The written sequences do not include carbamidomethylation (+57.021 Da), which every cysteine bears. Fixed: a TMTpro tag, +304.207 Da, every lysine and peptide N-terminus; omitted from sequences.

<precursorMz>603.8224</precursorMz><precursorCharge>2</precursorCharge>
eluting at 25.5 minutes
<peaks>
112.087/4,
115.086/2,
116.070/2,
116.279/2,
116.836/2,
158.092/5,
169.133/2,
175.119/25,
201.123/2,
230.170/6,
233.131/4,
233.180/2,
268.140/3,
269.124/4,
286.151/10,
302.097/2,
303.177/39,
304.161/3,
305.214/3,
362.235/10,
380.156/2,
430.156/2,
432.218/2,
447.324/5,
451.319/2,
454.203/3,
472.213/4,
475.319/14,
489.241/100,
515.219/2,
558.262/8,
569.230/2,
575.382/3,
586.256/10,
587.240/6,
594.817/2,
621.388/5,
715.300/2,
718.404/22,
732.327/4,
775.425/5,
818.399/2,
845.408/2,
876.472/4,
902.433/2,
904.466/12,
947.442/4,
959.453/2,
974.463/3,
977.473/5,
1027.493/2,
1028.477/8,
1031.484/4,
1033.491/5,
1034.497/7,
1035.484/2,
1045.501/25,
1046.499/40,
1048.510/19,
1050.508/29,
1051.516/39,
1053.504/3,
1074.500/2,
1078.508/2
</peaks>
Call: GIQDGEQR
P(correct): 99%
Calculated monoisotopic mass: 1205.6325 Da | Share of listed intensity explained: 53% | Backbone bonds with an ion: 6 of 7 | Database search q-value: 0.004 | From protein: Complement C3 (C3, P01024) | Protein positions: 274-281 | Taxon: Homo sapiens | Cleavage: one end was not made by the enzyme | Residues the ladder does not order: Q3-D4
Annotated peaks: R-NH3 immonium (112.087) | y1-NH3 (158.092) | y1 (175.119) | y2-NH3 (286.151) | internal DGE (302.097) | y2 (303.177) | intact tag (305.214) | b1 (362.235) | internal QDGE (430.156) | y3 (432.218) | a2 (447.324) | y4-NH3 (472.213) | b2 (475.319) | y4 (489.241) | a3 (575.382) | y5-H2O (586.256) | y5-NH3 (587.240) | prec-H2O^2+ (594.817) | y6-NH3 (715.300) | b4 (718.404) | y6 (732.327) | b5 (775.425) | y7 (845.408) | a6 (876.472) | b6 (904.466)

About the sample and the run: Origin (species): Homo sapiens. The enzyme used for digestion was trypsin. MS2 spectra: HCD, acquired on Orbitrap Exploris 480.